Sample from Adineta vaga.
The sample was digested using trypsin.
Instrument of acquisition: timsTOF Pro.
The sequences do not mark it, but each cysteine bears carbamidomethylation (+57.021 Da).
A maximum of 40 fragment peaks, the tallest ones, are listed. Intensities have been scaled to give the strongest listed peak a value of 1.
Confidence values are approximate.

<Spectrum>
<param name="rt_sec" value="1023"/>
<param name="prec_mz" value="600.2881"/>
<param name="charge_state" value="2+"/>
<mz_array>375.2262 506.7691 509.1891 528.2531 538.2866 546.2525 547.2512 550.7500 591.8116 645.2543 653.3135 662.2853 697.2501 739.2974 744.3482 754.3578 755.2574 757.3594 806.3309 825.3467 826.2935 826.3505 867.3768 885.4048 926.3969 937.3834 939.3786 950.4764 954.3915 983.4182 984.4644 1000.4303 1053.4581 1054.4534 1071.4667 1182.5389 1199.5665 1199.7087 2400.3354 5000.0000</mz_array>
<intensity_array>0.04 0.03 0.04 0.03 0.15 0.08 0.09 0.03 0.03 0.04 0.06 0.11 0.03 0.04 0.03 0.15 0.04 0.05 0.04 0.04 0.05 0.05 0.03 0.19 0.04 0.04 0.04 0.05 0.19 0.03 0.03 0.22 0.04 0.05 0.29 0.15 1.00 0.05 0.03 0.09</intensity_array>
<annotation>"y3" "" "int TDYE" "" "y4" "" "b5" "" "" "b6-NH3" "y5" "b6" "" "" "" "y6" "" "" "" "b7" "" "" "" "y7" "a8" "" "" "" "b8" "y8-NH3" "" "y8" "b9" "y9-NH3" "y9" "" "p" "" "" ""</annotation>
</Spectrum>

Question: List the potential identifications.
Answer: KADMTDYEVK, 0.99

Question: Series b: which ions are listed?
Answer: b5, b6, b7, b8 and b9.